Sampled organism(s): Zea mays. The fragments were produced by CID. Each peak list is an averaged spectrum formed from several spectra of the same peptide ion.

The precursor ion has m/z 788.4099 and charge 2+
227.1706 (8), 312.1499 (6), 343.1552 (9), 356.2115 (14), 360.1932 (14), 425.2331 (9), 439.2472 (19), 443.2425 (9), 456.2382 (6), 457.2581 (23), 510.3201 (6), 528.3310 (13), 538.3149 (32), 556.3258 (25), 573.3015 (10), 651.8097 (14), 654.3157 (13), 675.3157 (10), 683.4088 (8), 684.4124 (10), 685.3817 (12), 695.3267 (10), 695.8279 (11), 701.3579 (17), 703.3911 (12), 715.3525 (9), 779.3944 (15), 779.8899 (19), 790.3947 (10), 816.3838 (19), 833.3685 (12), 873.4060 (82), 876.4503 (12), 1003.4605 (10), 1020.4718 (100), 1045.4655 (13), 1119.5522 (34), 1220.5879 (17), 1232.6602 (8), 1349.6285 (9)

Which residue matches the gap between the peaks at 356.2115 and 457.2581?
The gap is 101.0466, which matches threonine (T), residue mass 101.0477.

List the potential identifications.
LLETVFGDQNVANR, probability 0.99

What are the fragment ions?
227.1706,b2
356.2115,b3
360.1932,y3
439.2472,b4-H2O
443.2425,internal LETV
457.2581,b4
528.3310,a5
538.3149,b5-H2O
556.3258,b5
573.3015,y5
675.3157,y12 2+
685.3817,b6-H2O
701.3579,y6
703.3911,b6
779.3944,precursor-H2O 2+
779.8899,precursor-NH3 2+
816.3838,y7
873.4060,y8
1020.4718,y9
1220.5879,y11
1349.6285,y12

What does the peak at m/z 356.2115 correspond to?
For m/z 356.2115, the assignment is b3: the first 3 residues (LLE), charge 1+.